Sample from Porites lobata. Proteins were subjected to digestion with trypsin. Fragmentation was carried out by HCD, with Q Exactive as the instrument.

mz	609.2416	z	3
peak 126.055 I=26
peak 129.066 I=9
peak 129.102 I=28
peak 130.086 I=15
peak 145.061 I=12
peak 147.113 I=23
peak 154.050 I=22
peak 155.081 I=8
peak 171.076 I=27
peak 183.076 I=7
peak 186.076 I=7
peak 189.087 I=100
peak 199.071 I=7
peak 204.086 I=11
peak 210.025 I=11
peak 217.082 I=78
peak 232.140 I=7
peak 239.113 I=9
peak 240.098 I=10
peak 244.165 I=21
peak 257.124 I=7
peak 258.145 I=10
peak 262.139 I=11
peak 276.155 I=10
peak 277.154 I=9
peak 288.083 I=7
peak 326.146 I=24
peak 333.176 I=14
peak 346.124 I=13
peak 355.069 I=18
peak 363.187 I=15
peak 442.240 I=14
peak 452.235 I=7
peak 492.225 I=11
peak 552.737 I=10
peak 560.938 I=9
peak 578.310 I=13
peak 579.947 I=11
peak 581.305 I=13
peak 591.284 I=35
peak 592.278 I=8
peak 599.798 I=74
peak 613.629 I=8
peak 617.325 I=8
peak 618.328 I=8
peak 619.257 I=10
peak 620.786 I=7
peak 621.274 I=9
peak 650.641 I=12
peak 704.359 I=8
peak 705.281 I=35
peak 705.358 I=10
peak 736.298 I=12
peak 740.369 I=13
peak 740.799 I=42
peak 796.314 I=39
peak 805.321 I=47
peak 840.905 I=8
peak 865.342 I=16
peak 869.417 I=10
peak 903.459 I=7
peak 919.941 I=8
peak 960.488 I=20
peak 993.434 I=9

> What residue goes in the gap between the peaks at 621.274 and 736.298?
The spacing comes out at 115.024. That corresponds to aspartate (D), residue mass 115.027.

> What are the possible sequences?
SEEAGDDEKEDEESEK [99%]

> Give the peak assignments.
129.066 = internal AG; 129.102 = y1-H2O; 130.086 = y1-NH3; 147.113 = y1; 189.087 = a2; 199.071 = b2-H2O; 217.082 = b2; 258.145 = y2-H2O; 276.155 = y2; 288.083 = internal GDD; 346.124 = b3; 363.187 = y3; 492.225 = y4; 552.737 = y9-H2O 2+; 619.257 = y10 2+; 621.274 = y5; 705.281 = y12 2+; 736.298 = y6; 740.799 = y13 2+; 796.314 = y14-H2O 2+; 805.321 = y14 2+; 865.342 = y7; 993.434 = y8

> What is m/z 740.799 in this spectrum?
m/z 740.799 is due to y13 2+, that is, the last 13 residues (AGDDEKEDEESEK), charge 2+.

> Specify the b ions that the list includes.
b2 and b3.